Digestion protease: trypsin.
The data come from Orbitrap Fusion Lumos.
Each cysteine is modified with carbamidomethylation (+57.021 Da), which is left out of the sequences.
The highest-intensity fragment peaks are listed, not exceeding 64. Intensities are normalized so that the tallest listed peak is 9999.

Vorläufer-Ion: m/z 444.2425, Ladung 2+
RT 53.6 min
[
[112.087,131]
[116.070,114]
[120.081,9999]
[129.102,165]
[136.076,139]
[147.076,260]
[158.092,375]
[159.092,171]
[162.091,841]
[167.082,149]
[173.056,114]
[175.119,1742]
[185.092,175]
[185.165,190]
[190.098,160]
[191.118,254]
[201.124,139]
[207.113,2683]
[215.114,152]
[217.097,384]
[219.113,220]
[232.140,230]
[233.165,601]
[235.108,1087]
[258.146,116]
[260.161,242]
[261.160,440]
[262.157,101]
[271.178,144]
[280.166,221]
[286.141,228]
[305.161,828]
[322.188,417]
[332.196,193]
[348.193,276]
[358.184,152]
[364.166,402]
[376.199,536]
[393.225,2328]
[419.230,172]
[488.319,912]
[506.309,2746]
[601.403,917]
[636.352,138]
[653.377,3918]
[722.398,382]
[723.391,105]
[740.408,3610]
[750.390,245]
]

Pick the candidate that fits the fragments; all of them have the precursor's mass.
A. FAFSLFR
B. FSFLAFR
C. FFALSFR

The answer is B. The b and y ion matches total 4 for A, 7 for B and 3 for C.

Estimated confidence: secure
Annotation: {"F immonium": 120.081, "y5": 653.377, "y6": 740.408, "y4": 506.309, "a2": 207.113, "y3": 393.225, "y1": 175.119, "b2": 235.108, "y2-NH3": 305.161, "int. FL-CO": 233.165, "y3-NH3": 376.199, "int. FL": 261.160, "y2": 322.188, "b3-H2O": 364.166, "b2-H2O": 217.097, "y6-H2O": 722.398, "y1-NH3": 158.092, "int. SFL": 348.193, "int. AF-CO": 191.118, "int. AF": 219.113, "int. FLA": 332.196, "int. SFLA": 419.230, "y5-NH3": 636.352, "R-NH3 immonium": 112.087}